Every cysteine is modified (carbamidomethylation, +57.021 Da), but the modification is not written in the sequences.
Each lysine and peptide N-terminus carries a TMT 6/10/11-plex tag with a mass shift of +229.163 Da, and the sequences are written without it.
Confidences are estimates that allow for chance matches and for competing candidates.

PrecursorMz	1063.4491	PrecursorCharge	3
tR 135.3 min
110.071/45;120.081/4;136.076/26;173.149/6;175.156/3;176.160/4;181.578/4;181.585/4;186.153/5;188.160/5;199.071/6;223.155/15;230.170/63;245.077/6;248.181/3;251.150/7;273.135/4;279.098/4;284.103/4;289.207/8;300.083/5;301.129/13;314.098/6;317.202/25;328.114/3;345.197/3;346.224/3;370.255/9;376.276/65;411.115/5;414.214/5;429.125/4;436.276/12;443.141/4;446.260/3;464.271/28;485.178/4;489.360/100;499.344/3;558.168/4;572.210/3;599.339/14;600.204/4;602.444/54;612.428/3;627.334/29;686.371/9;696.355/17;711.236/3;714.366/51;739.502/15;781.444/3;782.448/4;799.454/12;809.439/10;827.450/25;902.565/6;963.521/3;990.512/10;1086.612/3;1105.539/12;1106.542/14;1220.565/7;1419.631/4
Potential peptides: {"SFYSIYDDT(+79.97)DEDEDS(+79.97)DYHILK": "98%"}
Monoisotopic mass: 3187.3242 Da
Error: +0.4 ppm
Intensity explained: 86%
Protein: Basal complex protein BCP1 (PF3D7_1436200, Q8ILA2)
Residues: 99-119
Peaks accounted for: 110.071 = Imm-H, 120.081 = Imm-F, 136.076 = Imm-Y, 223.155 = int HI-CO, 230.170 = cleaved tag, 245.077 = int DE, 251.150 = int HI, 273.135 = int YH-CO, 279.098 = int YD, 289.207 = a1, 301.129 = int YH, 317.202 = b1, 370.255 = y4(2+), 376.276 = y1, 414.214 = int YHI, 436.276 = a2, 446.260 = b2-H2O, 464.271 = b2, 489.360 = y2, 599.339 = a3, 602.444 = y3, 627.334 = b3, 686.371 = a4, 696.355 = b4-H2O, 714.366 = b4, 739.502 = y4, 799.454 = a5, 809.439 = b5-H2O, 827.450 = b5, 902.565 = y5, 990.512 = b6, 1086.612 = y7-H3PO4, 1105.539 = b7, 1106.542 = b7 isotope, 1220.565 = b8

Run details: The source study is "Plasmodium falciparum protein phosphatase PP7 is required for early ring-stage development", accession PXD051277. The sample analysed here came from Plasmodium falciparum 3D7. The sample: strain: 3D7 DiCre PP7-HA:loxP; material: schizonts (saponin-lysed parasite pellet); medium: RPMI 1640 with Albumax II in human erythrocytes; extract: SMOAC phosphopeptide enrichment, basic reversed-phase fractionation; tmt channels: vehicle (DMSO) vs rapamycin-induced PP7 disruption, 5 each; fraction: fraction 4. The digestion used trypsin. Fragmentation: HCD; instrument: Orbitrap Eclipse.